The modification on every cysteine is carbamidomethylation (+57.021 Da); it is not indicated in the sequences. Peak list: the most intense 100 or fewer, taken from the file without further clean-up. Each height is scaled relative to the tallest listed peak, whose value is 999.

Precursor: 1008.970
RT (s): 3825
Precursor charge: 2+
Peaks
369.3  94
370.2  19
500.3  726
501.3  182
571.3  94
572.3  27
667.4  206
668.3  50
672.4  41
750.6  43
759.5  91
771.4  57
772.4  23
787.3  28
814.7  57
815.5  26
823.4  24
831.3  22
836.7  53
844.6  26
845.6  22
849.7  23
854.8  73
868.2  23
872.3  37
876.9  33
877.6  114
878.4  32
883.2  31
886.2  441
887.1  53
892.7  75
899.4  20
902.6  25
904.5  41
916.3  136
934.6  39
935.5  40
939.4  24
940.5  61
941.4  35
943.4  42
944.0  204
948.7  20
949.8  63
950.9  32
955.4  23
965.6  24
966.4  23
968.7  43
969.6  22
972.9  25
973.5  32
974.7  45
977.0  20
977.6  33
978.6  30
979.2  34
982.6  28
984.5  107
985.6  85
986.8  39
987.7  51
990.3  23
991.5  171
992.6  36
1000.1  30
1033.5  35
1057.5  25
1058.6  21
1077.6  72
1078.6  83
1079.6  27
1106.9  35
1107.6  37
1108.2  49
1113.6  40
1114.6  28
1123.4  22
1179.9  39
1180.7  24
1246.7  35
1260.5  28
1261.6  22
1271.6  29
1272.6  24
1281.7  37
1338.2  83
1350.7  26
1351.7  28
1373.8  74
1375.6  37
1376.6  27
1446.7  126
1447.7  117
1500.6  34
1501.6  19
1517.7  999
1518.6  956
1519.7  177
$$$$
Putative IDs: {"RGQTGGDVNVEM[Oxidation]DAAPGVDL": "firm"}
Molecular formula: C81H133N25O33S | Theoretical neutral mass: 2015.9218 Da | Share of listed intensity explained: 52% | Backbone bonds with an ion: 10 of 19 | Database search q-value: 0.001 | Taxon: Homo sapiens
Peaks accounted for: 571.3: y6 | 904.5: y9 | 1033.5: y10 | 1246.7: y12 | 1517.7: y15 | 672.4: b7 | 771.4: b8 | 984.5: b10 | 1113.6: b11 | 1260.5: b12 | 1375.6: b13 | 1446.7: b14 | 759.5: b15^2+ | 886.2: b18^2+ | 500.3: y5 or b5 | 572.3: y6 isotope | 772.4: b8 isotope | 985.6: b10 isotope | 1261.6: b12 isotope | 1376.6: b13 isotope | 1447.7: b14 isotope | 1518.6: y15 isotope

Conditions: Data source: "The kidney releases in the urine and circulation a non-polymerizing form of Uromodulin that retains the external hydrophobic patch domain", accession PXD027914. The sample derives from Homo sapiens. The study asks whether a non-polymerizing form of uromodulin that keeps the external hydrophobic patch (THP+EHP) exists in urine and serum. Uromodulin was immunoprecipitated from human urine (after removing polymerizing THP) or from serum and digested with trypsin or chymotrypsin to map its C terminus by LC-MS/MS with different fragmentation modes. Recorded for this sample: method: Orbitrap Fusion Lumos, chymotrypsin digest, CID. Peptides were produced with chymotrypsin as the protease. Fragmentation | CID. Fragments were measured at unit resolution, so match them within 0.5 m/z.